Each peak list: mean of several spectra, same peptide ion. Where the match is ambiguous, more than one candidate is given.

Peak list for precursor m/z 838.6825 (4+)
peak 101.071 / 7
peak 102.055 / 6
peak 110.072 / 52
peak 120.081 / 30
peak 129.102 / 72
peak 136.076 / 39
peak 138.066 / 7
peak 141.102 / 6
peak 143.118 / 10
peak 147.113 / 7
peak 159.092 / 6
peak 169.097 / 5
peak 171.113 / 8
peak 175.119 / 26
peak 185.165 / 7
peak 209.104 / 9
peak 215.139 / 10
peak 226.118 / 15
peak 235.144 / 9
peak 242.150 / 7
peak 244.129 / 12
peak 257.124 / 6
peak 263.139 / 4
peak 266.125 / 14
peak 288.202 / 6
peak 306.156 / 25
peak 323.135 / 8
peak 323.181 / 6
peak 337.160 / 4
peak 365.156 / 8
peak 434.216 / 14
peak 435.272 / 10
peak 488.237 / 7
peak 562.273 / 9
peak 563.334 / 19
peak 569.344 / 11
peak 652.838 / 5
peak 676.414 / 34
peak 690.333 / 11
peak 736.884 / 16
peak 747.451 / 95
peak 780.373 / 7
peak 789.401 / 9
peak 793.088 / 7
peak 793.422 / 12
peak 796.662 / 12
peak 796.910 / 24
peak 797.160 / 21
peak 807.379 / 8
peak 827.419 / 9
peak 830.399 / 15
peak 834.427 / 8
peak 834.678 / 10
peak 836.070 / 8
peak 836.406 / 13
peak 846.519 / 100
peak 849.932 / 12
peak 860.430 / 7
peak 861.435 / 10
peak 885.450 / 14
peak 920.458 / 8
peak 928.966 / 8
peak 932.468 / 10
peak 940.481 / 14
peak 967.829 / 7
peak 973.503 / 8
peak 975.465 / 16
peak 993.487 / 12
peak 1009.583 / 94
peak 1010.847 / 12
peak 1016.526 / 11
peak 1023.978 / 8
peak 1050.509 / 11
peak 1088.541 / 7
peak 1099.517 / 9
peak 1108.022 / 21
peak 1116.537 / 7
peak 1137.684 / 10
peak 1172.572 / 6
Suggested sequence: PAHQQQVADILRDPEASENDKYVALQFLR
Assignment confidence: almost certain
Next best: nothing close
Molecular formula: C147H231N43O47
Calculated monoisotopic mass: 3350.7008 Da
Intensity explained: 79%
Backbone bonds with an ion: 24 of 28
From protein: Fumarate hydratase class I, aerobic (fumA, P0AC33)
Organism: Escherichia coli
Order taken from the database: P1-A2, L11-D13, P14-E15
Peak assignments: imm. Q = 101.07, imm. E = 102.06, imm. H = 110.07, imm. F = 120.08, imm. Y = 136.08, a2 = 141.10, int. VA-CO = 143.12, b2 = 169.10, int. VA = 171.11, y1 = 175.12, int. AH = 209.10, int. YV-CO = 235.14, int. LQ = 242.15, int. DK = 244.13, int. QQ = 257.12, int. YV = 263.14, int. HQ = 266.13, y2 = 288.20, b3 = 306.16, b6-NH3²⁺ = 337.16, b4 = 434.22, y3 = 435.27, b9²⁺ = 488.24, b5 = 562.27, y4 = 563.33, y9²⁺ = 569.34, y5 = 676.41, b6 = 690.33, b13²⁺ = 736.88, y6 = 747.45, b7 = 789.40, y20³⁺ = 793.09, y20³⁺ iso1 = 793.42, y27⁴⁺ = 796.66, y27⁴⁺ iso1 = 796.91, y27⁴⁺ iso2 = 797.16, parent-NH3⁴⁺ = 834.43, parent-NH3⁴⁺ iso1 = 834.68, b22³⁺ = 836.07, b22³⁺ iso1 = 836.41, y7 = 846.52, b15²⁺ = 849.93, b8 = 860.43, b16²⁺ = 885.45, b17-NH3²⁺ = 920.46, b17²⁺ = 928.97, y16²⁺ = 940.48, y25³⁺ = 973.50, b9 = 975.47, b18²⁺ = 993.49, y8 = 1009.58, b19²⁺ = 1050.51, b10 = 1088.54, b20-NH3²⁺ = 1099.52, b20²⁺ = 1108.02, y9 = 1137.68

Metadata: The sample analysed here came from Escherichia coli. The fragmentation method was HCD.